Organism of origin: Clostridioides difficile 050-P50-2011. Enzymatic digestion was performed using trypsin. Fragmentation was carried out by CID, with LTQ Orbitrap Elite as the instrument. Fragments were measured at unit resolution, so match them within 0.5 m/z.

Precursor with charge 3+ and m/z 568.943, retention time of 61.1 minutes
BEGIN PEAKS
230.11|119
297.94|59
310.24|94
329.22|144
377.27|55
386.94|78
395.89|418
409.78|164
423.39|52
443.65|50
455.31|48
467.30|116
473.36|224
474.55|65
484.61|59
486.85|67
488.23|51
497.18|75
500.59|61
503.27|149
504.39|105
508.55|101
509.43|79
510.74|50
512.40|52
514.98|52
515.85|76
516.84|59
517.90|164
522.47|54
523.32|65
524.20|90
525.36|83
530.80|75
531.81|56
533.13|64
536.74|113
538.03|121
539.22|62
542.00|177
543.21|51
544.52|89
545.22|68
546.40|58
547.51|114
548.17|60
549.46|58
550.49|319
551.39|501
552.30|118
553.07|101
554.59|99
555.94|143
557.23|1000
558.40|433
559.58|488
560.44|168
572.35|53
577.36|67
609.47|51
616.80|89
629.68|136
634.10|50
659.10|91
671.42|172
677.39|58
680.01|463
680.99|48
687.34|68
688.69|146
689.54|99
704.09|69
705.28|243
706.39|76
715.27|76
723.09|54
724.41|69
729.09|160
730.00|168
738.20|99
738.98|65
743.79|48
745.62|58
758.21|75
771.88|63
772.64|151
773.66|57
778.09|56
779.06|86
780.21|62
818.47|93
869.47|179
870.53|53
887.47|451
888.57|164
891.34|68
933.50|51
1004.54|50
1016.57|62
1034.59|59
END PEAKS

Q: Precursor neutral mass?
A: 1703.807 Da, where the mass equals 3 times (m/z − 1.00728).

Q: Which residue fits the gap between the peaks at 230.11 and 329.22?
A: The residue matching the gap of 99.11 is valine (V), residue mass 99.07.

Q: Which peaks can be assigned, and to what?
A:
- 310.24: y2 +YK
- 473.36: y3 +Y
- 572.35: y4 +V
- 671.42: y5 +V
- 887.47: y7 +DT
- 230.11: b2 +DN
- 329.22: b3 +V
- 577.36: b5 +TM[Oxidation]
- 705.28: b6 +Q
- 818.47: b7 +I
- 409.78: b7^2
- 933.50: b8 +D
- 467.30: b8^2
- 1034.59: b9 +T
- 517.90: b9^2
- 616.80: b11^2 +VV
- 455.31: y3-18
- 869.47: y7-18
- 680.01: y11-18^2
- 687.34: b6-18
- 474.55: y3+i
- 706.39: b6+i
- 870.53: y7-18+i
- 888.57: y7+i

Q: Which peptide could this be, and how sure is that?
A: DNVTM[Oxidation]QIDTVVYYK - firm

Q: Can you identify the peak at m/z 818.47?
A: Peak at m/z 818.47, assigned b7: the first 7 residues (DNVTMQI), charge 1+.